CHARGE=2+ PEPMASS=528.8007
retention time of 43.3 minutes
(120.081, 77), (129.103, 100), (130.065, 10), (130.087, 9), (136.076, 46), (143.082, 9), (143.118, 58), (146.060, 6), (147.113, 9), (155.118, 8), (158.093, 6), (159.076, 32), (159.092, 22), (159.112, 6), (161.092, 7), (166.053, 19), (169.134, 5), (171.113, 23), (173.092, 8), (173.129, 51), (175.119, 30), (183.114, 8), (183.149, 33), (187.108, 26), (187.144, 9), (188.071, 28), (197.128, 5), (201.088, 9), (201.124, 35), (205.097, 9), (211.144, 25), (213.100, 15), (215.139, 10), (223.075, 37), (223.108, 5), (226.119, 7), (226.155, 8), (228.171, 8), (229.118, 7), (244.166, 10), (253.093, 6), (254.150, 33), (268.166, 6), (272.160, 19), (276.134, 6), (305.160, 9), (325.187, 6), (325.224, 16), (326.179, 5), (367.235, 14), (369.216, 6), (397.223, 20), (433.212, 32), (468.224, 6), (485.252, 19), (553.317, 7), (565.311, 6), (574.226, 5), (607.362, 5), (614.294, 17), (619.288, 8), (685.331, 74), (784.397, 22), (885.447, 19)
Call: VKPIWPIGM(ox) (75%)
Annotated peaks:
- y(1), 166.05
- y(2), 223.08
- y(4), 433.21
- y(5), 619.29
- b(2), 228.17
- b(3), 325.22
- y(2)-CH4SO, 159.08
- y(3)-CH4SO, 272.16
- y(4)-CH4SO, 369.22
- b(2)-NH3, 211.14
- b(5)-NH3, 607.36
- imm W, 159.09

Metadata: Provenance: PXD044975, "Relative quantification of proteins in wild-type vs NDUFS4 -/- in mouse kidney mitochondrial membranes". The sample is from Mus musculus. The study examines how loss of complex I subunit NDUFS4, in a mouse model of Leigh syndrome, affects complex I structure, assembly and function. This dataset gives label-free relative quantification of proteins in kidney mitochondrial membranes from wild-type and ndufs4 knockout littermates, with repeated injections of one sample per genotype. Recorded for this sample: material: kidney mitochondrial membranes; genotype: wild type; health: healthy; time: age 4-5 weeks. The peptides come from proteins digested with trypsin. The instrument was Q Exactive HF, and the fragmentation method was HCD.